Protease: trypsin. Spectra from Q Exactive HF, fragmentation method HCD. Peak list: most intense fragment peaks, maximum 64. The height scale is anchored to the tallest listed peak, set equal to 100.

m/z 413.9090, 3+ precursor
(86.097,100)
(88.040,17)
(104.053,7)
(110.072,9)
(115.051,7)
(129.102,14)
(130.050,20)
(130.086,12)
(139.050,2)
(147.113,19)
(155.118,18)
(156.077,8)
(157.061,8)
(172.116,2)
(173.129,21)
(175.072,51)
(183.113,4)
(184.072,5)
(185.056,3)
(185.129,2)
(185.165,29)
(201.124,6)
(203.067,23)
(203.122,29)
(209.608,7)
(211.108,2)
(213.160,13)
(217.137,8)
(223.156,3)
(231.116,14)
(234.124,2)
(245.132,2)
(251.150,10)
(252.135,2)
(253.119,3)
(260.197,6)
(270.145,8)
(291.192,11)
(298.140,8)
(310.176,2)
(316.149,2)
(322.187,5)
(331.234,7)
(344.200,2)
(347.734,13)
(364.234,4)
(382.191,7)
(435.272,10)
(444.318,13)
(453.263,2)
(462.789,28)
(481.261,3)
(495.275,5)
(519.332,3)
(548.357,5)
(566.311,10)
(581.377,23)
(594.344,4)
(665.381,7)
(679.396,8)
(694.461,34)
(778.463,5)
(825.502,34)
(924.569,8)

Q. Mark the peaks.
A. 147.113 [y1], 260.197 [y2], 331.234 [y3], 444.318 [y4], 581.377 [y5], 291.192 [y5 2+], 694.461 [y6], 347.734 [y6 2+], 825.502 [y7], 924.569 [y8], 462.789 [y8 2+], 519.332 [y9 2+], 203.067 [b2], 316.149 [b3], 129.102 [y1-H2O], 130.086 [y1-NH3], 185.056 [b2-H2O], 298.140 [b3-H2O], 88.040 [a1], 175.072 [a2], 173.129 [internal-SI-CO], 183.113 [internal-SI-H2O], 185.129 [internal-LA], 185.165 [internal-IV-CO], 201.124 [internal-SI], 203.122 [internal-VM-CO], 213.160 [internal-IV], 217.137 [internal-ML-CO], 223.156 [internal-LH-CO], 231.116 [internal-VM], 245.132 [internal-ML], 251.150 [internal-LH], 322.187 [internal-HLA], 344.200 [internal-IVM], 364.234 [internal-LHL], 382.191 [internal-MLH], 435.272 [internal-LHLA], 481.261 [internal-VMLH], 495.275 [internal-MLHL], 86.097 [imm L/I], 104.053 [imm M], 110.072 [imm H]

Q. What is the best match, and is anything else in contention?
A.
1. DSIVMLHLALK 99%

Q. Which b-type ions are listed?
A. b2 and b3.

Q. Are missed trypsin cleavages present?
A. No missed sites.

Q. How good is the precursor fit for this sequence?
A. Against the calculated m/z of 413.9092, the error is -0.4 ppm.

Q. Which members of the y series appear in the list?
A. y1, y2, y3, y4, y5, y6, y7, y8 and y9.